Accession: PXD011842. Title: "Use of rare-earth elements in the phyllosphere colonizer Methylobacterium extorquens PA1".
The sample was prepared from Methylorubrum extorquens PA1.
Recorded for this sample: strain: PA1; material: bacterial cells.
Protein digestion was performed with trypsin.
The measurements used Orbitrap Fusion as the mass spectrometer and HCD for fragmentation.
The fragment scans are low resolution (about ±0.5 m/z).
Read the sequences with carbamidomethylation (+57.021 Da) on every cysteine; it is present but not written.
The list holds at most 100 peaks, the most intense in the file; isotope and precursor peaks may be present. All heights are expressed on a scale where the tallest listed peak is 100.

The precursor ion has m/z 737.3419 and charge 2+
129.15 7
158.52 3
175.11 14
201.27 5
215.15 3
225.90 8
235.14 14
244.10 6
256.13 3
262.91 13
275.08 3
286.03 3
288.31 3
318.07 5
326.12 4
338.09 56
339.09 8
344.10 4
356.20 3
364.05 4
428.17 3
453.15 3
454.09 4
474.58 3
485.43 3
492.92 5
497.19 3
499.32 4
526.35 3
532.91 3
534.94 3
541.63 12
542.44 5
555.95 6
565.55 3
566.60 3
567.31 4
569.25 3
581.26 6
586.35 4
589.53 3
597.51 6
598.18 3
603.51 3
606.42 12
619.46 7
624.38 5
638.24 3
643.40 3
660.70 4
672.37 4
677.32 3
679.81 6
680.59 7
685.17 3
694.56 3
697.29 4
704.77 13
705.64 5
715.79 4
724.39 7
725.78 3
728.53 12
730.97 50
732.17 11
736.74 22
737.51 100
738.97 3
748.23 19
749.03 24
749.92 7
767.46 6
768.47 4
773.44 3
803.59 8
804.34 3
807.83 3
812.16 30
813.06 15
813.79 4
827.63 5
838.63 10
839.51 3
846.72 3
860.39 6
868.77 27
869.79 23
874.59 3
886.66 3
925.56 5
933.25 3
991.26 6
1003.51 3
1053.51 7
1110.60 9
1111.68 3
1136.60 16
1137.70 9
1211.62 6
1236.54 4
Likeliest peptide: DFTGSQAWKDYR
P(correct): 99%
Runners-up: none
Molecular formula: C66H92N18O21
Monoisotopic mass: 1472.6684 Da
Mass error: +0.5 ppm
Explained intensity: 26%
Bond coverage: 10 of 11
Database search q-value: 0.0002
Measured neutral mass: 1472.669 Da
Labelled peaks: 175.11 -> y1, 235.14 -> a2, 262.91 -> b2, 338.09 -> y2, 364.05 -> b3, 453.15 -> y3, 555.95 -> y9²⁺, 581.26 -> y4, 606.42 -> y10²⁺, 679.81 -> y11²⁺, 728.53 -> parent-H2O²⁺, 767.46 -> y5, 838.63 -> y6, 839.51 -> y6+i, 1003.51 -> b9-H2O, 1053.51 -> y8, 1110.60 -> y9, 1111.68 -> y9+i, 1136.60 -> b10, 1137.70 -> b10+i, 1211.62 -> y10